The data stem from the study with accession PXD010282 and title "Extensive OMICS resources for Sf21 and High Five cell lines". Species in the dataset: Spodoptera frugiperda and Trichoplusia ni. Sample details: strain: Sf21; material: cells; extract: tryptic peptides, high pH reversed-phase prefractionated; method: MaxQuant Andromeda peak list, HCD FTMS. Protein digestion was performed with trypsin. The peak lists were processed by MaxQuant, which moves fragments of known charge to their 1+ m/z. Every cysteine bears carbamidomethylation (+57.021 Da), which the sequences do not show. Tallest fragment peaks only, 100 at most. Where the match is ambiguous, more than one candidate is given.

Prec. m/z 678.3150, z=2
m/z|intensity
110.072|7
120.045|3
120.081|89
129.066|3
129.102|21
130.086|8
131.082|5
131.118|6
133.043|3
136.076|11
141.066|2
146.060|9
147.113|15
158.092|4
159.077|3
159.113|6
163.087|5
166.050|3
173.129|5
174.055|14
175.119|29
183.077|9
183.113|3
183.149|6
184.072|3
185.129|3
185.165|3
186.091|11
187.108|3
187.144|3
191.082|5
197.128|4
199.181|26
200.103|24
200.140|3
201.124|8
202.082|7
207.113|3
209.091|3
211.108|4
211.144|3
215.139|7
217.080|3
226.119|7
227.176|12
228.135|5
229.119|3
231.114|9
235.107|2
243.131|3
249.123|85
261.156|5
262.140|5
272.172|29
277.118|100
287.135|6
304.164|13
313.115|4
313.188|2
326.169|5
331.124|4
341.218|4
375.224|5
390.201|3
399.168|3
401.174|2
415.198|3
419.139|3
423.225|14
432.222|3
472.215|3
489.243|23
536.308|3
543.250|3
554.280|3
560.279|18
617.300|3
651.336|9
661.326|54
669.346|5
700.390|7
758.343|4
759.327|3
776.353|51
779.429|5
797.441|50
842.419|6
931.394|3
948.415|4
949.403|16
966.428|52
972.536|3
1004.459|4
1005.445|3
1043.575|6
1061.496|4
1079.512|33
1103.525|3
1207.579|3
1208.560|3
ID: FEIW(+3.99)DTAGQER [very likely, 90%]
PTMs: oxidation to kynurenine on W4
Calculated monoisotopic mass: 1354.6153 Da
Precursor error: +0.1 ppm
Share of listed intensity explained: 55%
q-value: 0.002
Stretches of unproven order: none
Fragment matches: 277.118 is b(2) | 120.081 is imm(F) | 249.123 is a(2) | 661.326 is y(6) | 966.428 is y(8) | 776.353 is y(7) | 1079.512 is y(9) | 175.119 is y(1) | 489.243 is y(4) | 560.279 is y(5) | 949.403 is y(8)-17 | 304.164 is y(2) | 287.135 is y(2)-17 | 1061.496 is y(9)-18 | 158.092 is y(1)-17 | 758.343 is y(7)-18 | 948.415 is y(8)-18 | 472.215 is y(4)-17 | 759.327 is y(7)-17 | 390.201 is b(3) | 415.198 is y(3)-17 | 217.080 is int. DT | 432.222 is y(3) | 1208.560 is y(10) | 129.066 is int. AG | 543.250 is y(5)-17